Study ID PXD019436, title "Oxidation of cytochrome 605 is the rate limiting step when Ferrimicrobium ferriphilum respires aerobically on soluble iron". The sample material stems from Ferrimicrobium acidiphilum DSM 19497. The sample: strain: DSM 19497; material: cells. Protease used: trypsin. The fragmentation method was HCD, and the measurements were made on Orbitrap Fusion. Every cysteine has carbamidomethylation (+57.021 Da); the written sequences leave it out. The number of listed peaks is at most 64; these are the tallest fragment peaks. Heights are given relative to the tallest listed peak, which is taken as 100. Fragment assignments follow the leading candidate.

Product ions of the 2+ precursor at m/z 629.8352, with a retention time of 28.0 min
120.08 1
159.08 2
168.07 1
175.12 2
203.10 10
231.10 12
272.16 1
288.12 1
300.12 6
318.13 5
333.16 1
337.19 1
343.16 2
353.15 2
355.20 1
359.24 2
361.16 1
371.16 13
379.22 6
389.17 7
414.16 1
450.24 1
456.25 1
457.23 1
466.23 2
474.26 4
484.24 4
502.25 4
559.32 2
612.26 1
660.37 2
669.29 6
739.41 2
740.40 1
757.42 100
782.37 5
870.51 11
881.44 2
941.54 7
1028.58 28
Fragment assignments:
* 175.12 = y1
* 359.24 = y3
* 559.32 = y5
* 660.37 = y6
* 757.42 = y7
* 379.22 = y7 2+
* 870.51 = y8
* 941.54 = y9
* 1028.58 = y10
* 231.10 = b2
* 318.13 = b3
* 389.17 = b4
* 502.25 = b5
* 739.41 = y7-H2O
* 740.40 = y7-NH3
* 300.12 = b3-H2O
* 371.16 = b4-H2O
* 484.24 = b5-H2O
* 203.10 = a2
* 474.26 = a5
* 159.08 = int(SA)
* 272.16 = int(SAL)
* 288.12 = int(ESA)
Proposed peptide: TESALPTAEALR
Certainty: 0.99
Alternatives: n/a
Modifications: none
Calculated monoisotopic mass: 1257.6565 Da
Share of listed intensity explained: 88%
Cleavages seen: 8 of 11
Taxon: Ferrimicrobium acidiphilum